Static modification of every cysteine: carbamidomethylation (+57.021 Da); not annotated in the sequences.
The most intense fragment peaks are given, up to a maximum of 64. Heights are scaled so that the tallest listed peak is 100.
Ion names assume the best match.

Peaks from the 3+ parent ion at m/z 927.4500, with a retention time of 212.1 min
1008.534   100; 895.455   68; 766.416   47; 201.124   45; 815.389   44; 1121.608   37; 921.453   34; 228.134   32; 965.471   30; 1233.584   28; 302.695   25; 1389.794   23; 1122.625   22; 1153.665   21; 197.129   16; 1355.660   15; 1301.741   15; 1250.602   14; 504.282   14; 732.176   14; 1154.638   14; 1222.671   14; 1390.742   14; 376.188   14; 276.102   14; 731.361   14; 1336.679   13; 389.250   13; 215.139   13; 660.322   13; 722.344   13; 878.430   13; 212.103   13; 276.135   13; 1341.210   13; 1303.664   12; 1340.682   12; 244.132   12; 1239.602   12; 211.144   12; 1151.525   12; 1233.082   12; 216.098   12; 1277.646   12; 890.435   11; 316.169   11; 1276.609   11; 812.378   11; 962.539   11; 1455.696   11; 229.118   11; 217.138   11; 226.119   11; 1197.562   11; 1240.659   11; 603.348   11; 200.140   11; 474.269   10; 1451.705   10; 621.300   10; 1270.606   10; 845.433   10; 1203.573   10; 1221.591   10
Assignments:
ion	m/z
y3	389.250
y4	504.282
y5	603.348
y6	766.416
y7	895.455
y8	1008.534
y9	1121.608
y10	1222.671
y21++	1239.602
y4-NH3++	244.132
y7-NH3	878.430
precursor-H2O+++	921.453
internal-ASG	216.098
internal-GGL	228.134
Sequence: SASGGLDNETHFLNN(+0.98)TLLEYVDLTR, 30%; or SASGGLDN(+0.98)ETHFLNNTLLEYVDLTR, 25%; or SASGGLDNETHFLN(+0.98)NTLLEYVDLTR, 25%
Localization is not certain.
Neutral mass: 2779.328 Da

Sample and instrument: The specimen is from Homo sapiens. Conditions of this sample: strain: OVISE; material: cultured cells; genotype: ARID1A mutant with tet-inducible wild-type ARID1A; treatment: doxycycline (ARID1A induction); dose: 1 µg/ml; time: 96 h; medium: RPMI 1640 with 10% fetal calf serum. Precursors were fragmented using HCD.